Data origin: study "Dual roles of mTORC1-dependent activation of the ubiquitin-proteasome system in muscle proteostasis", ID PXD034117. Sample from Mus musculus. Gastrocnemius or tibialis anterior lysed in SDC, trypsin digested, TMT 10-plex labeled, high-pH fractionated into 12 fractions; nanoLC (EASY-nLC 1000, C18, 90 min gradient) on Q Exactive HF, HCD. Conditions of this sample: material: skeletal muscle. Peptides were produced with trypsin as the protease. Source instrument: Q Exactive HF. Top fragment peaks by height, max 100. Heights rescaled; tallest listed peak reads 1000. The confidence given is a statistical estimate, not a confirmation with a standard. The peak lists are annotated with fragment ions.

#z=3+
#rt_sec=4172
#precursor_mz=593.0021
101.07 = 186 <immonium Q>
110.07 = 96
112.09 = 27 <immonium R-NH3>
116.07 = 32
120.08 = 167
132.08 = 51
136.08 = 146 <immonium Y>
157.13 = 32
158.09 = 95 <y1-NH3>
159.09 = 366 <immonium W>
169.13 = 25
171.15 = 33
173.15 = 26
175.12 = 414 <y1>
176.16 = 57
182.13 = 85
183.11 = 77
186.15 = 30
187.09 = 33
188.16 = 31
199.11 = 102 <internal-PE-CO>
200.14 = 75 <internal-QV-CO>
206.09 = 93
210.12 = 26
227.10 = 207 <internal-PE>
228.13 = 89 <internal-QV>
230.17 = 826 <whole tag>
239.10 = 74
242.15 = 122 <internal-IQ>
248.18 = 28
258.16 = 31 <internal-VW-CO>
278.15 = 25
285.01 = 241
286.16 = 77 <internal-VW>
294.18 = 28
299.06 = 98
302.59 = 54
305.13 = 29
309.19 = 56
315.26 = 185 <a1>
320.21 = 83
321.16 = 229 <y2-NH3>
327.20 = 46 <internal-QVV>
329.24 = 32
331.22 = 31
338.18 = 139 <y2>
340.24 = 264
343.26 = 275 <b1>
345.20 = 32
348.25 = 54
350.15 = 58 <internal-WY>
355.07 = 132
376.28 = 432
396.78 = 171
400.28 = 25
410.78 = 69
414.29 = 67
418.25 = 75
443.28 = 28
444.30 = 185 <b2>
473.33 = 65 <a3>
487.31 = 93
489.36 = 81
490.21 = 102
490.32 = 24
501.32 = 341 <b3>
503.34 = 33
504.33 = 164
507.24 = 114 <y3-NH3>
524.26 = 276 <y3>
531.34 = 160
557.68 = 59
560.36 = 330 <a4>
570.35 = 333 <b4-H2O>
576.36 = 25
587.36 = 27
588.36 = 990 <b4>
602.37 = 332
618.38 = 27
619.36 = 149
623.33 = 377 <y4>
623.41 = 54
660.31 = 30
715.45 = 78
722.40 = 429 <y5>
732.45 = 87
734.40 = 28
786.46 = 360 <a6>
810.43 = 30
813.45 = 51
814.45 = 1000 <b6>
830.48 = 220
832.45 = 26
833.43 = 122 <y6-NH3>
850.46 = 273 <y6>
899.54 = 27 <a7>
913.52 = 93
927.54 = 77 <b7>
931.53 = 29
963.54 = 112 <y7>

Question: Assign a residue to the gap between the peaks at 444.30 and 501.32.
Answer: The residue mass of glycine (G) is 57.02, which matches the gap of 57.02.

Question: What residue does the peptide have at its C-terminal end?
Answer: Arginine, i.e. R.

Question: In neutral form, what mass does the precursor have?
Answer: Result 1775.984 Da; calc: (m/z − 1.00728) × 3.

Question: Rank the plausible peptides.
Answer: (+229.16)-ITGSPEIQVVWYR
Probability correct: 0.99
Probable co-eluting peptide: (+229.16)-TSIAIDTIINQK(+229.16), charge 3, m/z 592.36; its peaks: y1 376.28, b2 418.25, y2 504.33, b3 531.34, b4 602.37, y3 618.38, b5 715.45, b6 830.48, b7 931.53